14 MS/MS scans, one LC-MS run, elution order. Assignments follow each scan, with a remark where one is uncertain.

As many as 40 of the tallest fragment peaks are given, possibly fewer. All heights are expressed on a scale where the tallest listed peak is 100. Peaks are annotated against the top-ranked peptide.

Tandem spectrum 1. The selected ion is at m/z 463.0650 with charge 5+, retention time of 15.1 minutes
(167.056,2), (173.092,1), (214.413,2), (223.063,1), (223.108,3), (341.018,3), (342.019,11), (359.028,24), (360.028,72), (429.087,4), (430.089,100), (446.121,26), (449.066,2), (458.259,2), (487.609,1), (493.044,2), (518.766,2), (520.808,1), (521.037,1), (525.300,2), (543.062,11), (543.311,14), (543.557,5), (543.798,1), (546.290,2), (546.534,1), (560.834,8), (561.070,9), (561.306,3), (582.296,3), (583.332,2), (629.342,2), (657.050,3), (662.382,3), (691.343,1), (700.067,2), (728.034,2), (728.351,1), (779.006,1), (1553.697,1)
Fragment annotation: nothing assigned
Candidate peptides: not identified

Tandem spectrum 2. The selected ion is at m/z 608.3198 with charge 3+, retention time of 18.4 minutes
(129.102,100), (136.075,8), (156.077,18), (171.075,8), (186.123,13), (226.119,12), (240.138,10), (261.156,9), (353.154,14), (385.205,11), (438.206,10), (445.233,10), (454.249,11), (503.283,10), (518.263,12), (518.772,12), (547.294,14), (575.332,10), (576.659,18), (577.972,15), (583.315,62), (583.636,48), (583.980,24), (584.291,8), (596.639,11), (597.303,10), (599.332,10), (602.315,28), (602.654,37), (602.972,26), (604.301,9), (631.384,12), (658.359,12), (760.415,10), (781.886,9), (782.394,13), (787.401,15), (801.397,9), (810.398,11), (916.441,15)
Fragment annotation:
m/z 261.156: y3
m/z 503.283: y5
m/z 631.384: y6
m/z 760.415: y7
m/z 454.249: y8++
m/z 518.772: y9++
m/z 658.359: b5
m/z 787.401: b6
m/z 916.441: b7
m/z 781.886: b12++
m/z 810.398: b13++
m/z 186.123: y2-H2O
m/z 385.205: b6-H2O++
m/z 801.397: b13-H2O++
m/z 602.315: parent-H2O+++
m/z 136.075: immonium Y
m/z 602.654: parent-H2O+++ isotope
m/z 782.394: b12++ isotope
Candidate peptides: {"[Gln->pyro-Glu]-QVRYKEEFEKNKGKG": "probable"}
Chemical formula: C81H127N23O25
Precursor mass error: +0.1 ppm
Source protein: LIM and SH3 domain protein 1 (LASP1, Q14847)

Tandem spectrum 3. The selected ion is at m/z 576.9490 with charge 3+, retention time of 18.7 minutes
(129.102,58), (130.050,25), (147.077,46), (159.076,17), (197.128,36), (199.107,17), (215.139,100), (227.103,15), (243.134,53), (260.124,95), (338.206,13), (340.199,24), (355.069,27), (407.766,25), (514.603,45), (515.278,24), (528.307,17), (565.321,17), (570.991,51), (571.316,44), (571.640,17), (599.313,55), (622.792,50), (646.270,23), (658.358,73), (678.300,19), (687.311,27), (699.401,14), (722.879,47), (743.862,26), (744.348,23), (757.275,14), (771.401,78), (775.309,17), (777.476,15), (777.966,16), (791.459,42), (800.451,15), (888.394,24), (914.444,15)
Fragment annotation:
m/z 260.124: y3
m/z 599.313: y6
m/z 622.792: y12++
m/z 687.311: y13++
m/z 743.862: y14++
m/z 243.134: b2
m/z 678.300: y13-H2O++
m/z 338.206: b3-H2O
m/z 215.139: a2
m/z 340.199: internal-PNK
Candidate peptides: {"EILESEEKGDPNKPSG": "probable"}
Chemical formula: C72H117N19O30
Precursor mass error: +2.2 ppm
Source protein: PDZ and LIM domain protein 1 (PDLIM1, O00151)

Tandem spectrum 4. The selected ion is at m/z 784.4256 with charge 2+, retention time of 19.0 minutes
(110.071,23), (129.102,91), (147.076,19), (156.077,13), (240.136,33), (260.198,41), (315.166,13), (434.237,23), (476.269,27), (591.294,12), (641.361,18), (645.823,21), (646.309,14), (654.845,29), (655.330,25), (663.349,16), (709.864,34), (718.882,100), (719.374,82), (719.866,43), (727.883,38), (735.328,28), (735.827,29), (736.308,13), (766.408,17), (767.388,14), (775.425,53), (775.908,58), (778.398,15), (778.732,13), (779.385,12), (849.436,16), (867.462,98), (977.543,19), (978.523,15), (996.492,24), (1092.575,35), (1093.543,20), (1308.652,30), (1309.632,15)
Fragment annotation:
m/z 260.198: y2
m/z 476.269: y4
m/z 591.294: y5
m/z 977.543: b8
m/z 1092.575: b9
m/z 1308.652: b11
m/z 718.882: b12++
m/z 654.845: y11-NH3++
m/z 645.823: b11-H2O++
m/z 646.309: b11-NH3++
m/z 709.864: b12-H2O++
m/z 775.425: parent-H2O++
m/z 775.908: parent-NH3++
m/z 315.166: internal-AKD
m/z 110.071: immonium H
Candidate peptides: {"ELHERLAKDSEKL": "probable"}
Chemical formula: C67H114N20O23
Precursor mass error: +0.0 ppm
Source protein: Apolipoprotein A-IV (APOA4, P06727)

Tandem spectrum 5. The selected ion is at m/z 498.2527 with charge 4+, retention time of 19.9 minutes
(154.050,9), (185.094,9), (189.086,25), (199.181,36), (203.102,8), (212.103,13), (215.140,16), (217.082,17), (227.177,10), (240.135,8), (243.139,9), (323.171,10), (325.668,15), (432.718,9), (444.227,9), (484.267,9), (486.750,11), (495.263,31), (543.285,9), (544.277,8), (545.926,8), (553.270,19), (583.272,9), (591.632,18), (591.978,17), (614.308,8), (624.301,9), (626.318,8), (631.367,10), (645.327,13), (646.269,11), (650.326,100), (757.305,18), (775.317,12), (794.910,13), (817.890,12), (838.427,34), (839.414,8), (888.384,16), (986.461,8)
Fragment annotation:
m/z 553.270: y5
m/z 650.326: y6
m/z 325.668: y6++
m/z 495.263: y9++
m/z 645.327: y12++
m/z 817.890: y15++
m/z 626.318: y17+++
m/z 227.177: b2
m/z 486.750: y9-NH3++
m/z 199.181: a2
m/z 185.094: internal-PS
m/z 189.086: internal-ES-CO
m/z 212.103: internal-PN
m/z 217.082: internal-ES
Candidate peptides: {"ILESEEKGDPNKPSGFRS": "probable"}
Chemical formula: C85H136N24O31
Precursor mass error: +0.7 ppm
Source protein: PDZ and LIM domain protein 1 (PDLIM1, O00151)

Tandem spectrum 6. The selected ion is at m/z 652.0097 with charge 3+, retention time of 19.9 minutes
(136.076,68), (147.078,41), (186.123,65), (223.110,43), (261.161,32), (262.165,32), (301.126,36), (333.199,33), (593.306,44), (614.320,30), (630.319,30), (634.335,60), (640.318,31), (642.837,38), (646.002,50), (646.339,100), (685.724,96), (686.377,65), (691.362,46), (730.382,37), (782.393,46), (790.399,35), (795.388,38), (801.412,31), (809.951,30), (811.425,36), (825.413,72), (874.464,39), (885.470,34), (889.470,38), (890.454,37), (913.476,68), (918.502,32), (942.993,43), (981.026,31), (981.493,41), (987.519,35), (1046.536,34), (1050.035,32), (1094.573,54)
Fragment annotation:
m/z 790.399: y7
m/z 918.502: y8
m/z 811.425: y15++
m/z 913.476: y17++
m/z 186.123: b2
m/z 333.199: b3
m/z 795.388: b8
m/z 640.318: b12++
m/z 825.413: b15++
m/z 889.470: b16++
m/z 890.454: b9-H2O
m/z 646.002: parent-H2O+++
m/z 646.339: parent-NH3+++
m/z 136.076: immonium Y
Candidate peptides: {"KGFGGQYGIQKDRVDKSA": "secure"}
Chemical formula: C85H136N26O27
Precursor mass error: +0.2 ppm
Source protein: Hematopoietic lineage cell-specific protein (HCLS1, P14317)

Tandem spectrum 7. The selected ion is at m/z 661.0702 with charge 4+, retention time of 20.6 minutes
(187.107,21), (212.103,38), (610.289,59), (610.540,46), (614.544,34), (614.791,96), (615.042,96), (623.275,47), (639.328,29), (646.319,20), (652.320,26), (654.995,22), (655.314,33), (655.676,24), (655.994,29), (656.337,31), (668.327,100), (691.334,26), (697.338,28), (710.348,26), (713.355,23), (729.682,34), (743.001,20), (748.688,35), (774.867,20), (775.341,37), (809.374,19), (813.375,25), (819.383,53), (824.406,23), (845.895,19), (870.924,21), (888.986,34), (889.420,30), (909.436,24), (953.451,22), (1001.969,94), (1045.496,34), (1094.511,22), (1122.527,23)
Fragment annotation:
m/z 623.275: y6
m/z 646.319: y11++
m/z 710.348: y12++
m/z 774.867: y13++
m/z 824.406: y14++
m/z 953.451: y16++
m/z 1001.969: y17++
m/z 668.327: y17+++
m/z 1045.496: y18++
m/z 697.338: y18+++
m/z 729.682: y19+++
m/z 1122.527: y20++
m/z 748.688: y20+++
m/z 614.544: y22++++
m/z 187.107: b2
m/z 614.791: y22++++ isotope
m/z 615.042: y22++++ 2nd isotope
Candidate peptides: {"SVPNGPSPEEVEQQKRQQPGPSEH": "probable"}
Chemical formula: C110H173N35O41
Precursor mass error: -0.4 ppm
Source protein: Vasodilator-stimulated phosphoprotein (VASP, P50552)

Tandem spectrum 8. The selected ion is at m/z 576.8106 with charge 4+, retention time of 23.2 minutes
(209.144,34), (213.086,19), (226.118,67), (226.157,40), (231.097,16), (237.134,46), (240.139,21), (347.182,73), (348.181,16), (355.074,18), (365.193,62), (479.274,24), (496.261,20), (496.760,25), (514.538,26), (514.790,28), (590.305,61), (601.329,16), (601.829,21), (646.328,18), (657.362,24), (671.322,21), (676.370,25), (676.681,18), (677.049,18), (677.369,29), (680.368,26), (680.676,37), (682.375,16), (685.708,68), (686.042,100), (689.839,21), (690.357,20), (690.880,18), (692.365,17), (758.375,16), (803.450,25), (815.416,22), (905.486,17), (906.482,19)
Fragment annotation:
m/z 237.134: b2
m/z 365.193: b3
m/z 590.305: b5
m/z 815.416: b7
m/z 803.450: b14++
m/z 657.362: b17+++
m/z 231.097: y2-NH3
m/z 347.182: b3-H2O
Candidate peptides: {"HVQPQPQPKPQVQLHVQSQT": "probable"}
Chemical formula: C101H162N32O30
Precursor mass error: -0.1 ppm
Source protein: Zyxin (ZYX, Q15942)

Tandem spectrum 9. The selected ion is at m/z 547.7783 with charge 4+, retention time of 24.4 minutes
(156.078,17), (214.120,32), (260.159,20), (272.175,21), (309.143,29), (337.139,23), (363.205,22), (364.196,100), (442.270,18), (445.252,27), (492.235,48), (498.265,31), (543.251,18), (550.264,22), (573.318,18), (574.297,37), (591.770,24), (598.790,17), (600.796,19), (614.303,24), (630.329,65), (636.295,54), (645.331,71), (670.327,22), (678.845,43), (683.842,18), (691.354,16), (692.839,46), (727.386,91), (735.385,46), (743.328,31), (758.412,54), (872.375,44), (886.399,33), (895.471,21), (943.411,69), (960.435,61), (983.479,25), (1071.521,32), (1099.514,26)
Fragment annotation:
m/z 573.318: y5
m/z 630.329: y6
m/z 727.386: y7
m/z 364.196: y7++
m/z 895.471: y9
m/z 214.120: b2
m/z 1099.514: b10
m/z 550.264: b10++
m/z 598.790: b11++
m/z 1071.521: a10
m/z 363.205: internal-PPPA
m/z 670.327: internal-PFRPGD
Candidate peptides: {"VNPFRPGDSEPPPAPGAQRAQ": "probable"}
Chemical formula: C95H146N30O30
Precursor mass error: +0.9 ppm
Source protein: Zyxin (ZYX, Q15942)

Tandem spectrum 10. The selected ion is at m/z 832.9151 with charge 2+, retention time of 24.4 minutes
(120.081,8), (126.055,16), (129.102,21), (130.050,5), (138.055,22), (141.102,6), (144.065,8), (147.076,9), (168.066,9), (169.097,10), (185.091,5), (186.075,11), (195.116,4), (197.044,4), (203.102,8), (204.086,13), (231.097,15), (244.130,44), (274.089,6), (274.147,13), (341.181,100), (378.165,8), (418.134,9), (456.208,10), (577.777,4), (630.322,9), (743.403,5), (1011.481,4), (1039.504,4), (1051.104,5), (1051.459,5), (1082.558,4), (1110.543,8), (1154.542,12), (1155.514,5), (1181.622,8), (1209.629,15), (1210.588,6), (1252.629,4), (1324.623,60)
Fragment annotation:
m/z 147.076: y1
m/z 244.130: y2
m/z 341.181: y3
m/z 456.208: y4
m/z 1011.481: b10
m/z 1110.543: b11
m/z 1209.629: b12
m/z 1324.623: b13
m/z 130.050: y1-NH3
m/z 1082.558: a11
m/z 1181.622: a12
Candidate peptides: {"GIPGDRESQAVVDPPQ": "probable"}
Chemical formula: C70H113N21O26
Precursor mass error: -0.5 ppm
Source protein: UV excision repair protein RAD23 homolog B (RAD23B, P54727)

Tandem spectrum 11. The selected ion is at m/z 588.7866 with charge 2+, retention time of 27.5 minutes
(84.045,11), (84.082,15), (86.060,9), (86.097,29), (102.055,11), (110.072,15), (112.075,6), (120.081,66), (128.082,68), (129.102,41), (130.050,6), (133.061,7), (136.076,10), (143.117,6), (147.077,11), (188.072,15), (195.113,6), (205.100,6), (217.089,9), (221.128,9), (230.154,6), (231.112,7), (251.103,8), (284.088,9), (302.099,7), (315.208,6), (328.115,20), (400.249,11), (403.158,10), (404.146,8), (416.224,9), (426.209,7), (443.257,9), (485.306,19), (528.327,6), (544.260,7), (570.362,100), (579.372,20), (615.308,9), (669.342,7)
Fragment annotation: nothing assigned
Candidate peptides: unidentified

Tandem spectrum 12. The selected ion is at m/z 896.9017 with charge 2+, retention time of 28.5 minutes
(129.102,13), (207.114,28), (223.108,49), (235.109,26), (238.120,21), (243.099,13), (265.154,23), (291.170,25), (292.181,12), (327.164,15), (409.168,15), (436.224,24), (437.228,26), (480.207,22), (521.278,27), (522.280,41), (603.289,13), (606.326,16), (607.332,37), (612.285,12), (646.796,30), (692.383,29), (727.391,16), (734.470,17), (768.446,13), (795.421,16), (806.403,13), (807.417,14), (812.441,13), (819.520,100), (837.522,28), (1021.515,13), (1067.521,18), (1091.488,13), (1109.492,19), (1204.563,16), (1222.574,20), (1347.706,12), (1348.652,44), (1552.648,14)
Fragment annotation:
m/z 223.108: y2
m/z 243.099: b2
m/z 1109.492: b11
m/z 1222.574: b12
m/z 409.168: b4-H2O
m/z 480.207: b5-H2O
m/z 1091.488: b11-H2O
m/z 1204.563: b12-H2O
m/z 646.796: b13-NH3++
m/z 327.164: internal-PSAA
Candidate peptides: {"[Acetyl]-AEPSAATQSHSISSSSFG": "uncertain"}

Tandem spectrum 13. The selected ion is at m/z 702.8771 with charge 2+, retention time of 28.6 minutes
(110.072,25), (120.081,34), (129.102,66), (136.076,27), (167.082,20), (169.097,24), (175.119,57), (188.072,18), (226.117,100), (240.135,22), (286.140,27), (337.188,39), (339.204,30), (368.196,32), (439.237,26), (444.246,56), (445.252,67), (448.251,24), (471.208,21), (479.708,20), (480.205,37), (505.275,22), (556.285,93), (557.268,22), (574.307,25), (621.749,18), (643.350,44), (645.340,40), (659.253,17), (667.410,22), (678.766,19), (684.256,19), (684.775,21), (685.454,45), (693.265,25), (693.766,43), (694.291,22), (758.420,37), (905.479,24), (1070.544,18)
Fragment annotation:
m/z 169.097: b2
m/z 240.135: b3
m/z 368.196: b5
m/z 339.204: y4-H2O
Candidate peptides: {"APAAGSSPQPLAVAAP": "uncertain"}

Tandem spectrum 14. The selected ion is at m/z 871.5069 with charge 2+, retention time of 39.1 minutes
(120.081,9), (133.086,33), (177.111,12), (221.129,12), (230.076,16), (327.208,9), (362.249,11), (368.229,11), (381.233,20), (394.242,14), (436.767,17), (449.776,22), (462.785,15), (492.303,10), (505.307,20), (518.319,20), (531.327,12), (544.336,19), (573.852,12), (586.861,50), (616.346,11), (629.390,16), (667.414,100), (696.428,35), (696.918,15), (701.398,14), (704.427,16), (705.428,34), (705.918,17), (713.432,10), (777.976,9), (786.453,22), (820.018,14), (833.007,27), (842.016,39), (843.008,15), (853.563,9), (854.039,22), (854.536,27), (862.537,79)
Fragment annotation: nothing assigned
Candidate peptides: unknown

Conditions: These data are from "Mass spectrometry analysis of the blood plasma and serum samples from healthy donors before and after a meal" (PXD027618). The specimen is from Homo sapiens. Sample details: material: blood serum; clinical group: healthy; extract: endogenous peptides (below 10 kDa ultrafiltrate, C18 desalted). Digestion: none; peptides measured without protease treatment. Source instrument: Q Exactive HF.